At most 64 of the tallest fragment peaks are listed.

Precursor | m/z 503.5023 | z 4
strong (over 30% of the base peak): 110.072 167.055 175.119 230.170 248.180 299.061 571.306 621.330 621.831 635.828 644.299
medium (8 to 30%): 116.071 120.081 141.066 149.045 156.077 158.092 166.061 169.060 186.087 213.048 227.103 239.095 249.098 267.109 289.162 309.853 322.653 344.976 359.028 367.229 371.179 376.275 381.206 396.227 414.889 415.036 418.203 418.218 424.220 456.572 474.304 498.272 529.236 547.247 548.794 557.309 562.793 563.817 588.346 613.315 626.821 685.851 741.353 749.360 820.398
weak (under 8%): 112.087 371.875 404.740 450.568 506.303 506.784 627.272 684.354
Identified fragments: 175.119 [y(1) +R], 289.162 [y(2) +N], 418.203 [y(3) +E], 547.247 [y(4) +E], 644.299 [y(5) +P], 322.653 [y(5) 2+], 741.353 [y(6) +P], 371.179 [y(6) 2+], 404.740 [b(4) 2+], 506.784 [b(6) 2+ +FG], 571.306 [b(7) 2+ +E], 381.206 [b(7) 3+], 635.828 [b(8) 2+ +E], 424.220 [b(8) 3+], 684.354 [b(9) 2+ +P], 456.572 [b(9) 3+], 158.092 [y(1)-NH3], 529.236 [y(4)-H2O], 627.272 [y(5)-NH3], 396.227 [b(4)-NH3 2+], 498.272 [b(6)-NH3 2+], 562.793 [b(7)-NH3 2+], 626.821 [b(8)-H2O 2+], 227.103 [int EP], 249.098 [int EH-H2O], 267.109 [int EH], 110.072 [immonium H], 112.087 [immonium R-NH3], 120.081 [immonium F], 230.170 [cleaved tag]
Best match: [TMT6plex]-RREHFGEEPPEENR
Assignment confidence: confident
Lower-ranked matches: none
Chemical formula: C82[13C]4H132N27[15N]O28
Monoisotopic mass: 2009.9870 Da
Error: -3.4 ppm
Matched intensity: 47%
Bond coverage: 9 of 13
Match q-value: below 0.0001
Measured neutral mass: 2009.980 Da
Order not fixed by the main ion series: R1-H4, F5-G6

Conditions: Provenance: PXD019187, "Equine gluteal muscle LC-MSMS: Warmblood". This one is from Equus caballus. Conditions of this sample: strain: Warmblood; material: gluteus medius muscle; mixed groups: myofibrillar myopathy and control horses in one TMT10 set; extract: RIPA buffer protein extract, tryptic peptides. Protease used: trypsin. The spectra were recorded on Q Exactive HF.